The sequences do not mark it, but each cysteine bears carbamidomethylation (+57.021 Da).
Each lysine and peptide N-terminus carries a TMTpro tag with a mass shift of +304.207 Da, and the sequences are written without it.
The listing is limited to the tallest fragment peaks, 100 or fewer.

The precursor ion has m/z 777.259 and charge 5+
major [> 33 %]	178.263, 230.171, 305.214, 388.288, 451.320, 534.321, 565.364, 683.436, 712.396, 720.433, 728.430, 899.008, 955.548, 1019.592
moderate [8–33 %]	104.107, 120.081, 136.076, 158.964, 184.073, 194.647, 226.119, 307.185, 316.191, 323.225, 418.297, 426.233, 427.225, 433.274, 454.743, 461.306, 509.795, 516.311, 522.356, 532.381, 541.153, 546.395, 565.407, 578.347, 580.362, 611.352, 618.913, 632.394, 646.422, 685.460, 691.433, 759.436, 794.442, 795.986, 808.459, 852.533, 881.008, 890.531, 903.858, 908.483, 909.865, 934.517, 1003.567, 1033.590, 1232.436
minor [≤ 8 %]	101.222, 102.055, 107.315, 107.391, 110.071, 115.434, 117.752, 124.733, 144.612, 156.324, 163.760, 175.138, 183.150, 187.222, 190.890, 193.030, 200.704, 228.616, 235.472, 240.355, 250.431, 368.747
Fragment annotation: 451.320 is y1 +K, 565.364 is y2 +N, 728.430 is y3 +Y, 881.008 is y10²⁺, 433.274 is b2 +GA, 534.321 is b3 +T, 794.442 is b5 +PY, 908.483 is b7 +GG, 720.433 is b9²⁺ +VK, 899.008 is b12²⁺ +LED, 955.548 is b13²⁺ +L, 890.531 is b17³⁺, 516.311 is b3-H2O, 646.422 is internal GGVK, 102.055 is imm(E), 136.076 is imm(Y), 305.214 is intact tag
Top hit: GATPYGGVKLEDLIVKDGLTDVYNK, 90%
PTMs: only the fixed ones; Theoretical neutral mass: 3881.2296 Da; Explained intensity: 40%; Bond coverage: 12 of 24; Protein: Acetyl-CoA acetyltransferase, mitochondrial (Acat1, Q8QZT1); Position in protein: 163-187; Protein's organism: Mus musculus

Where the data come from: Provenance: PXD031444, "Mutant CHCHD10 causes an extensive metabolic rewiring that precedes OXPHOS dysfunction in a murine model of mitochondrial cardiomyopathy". Taxonomy: Mus musculus. Cleaved with trypsin. The measurements used Orbitrap Fusion Lumos as the mass spectrometer and HCD for fragmentation.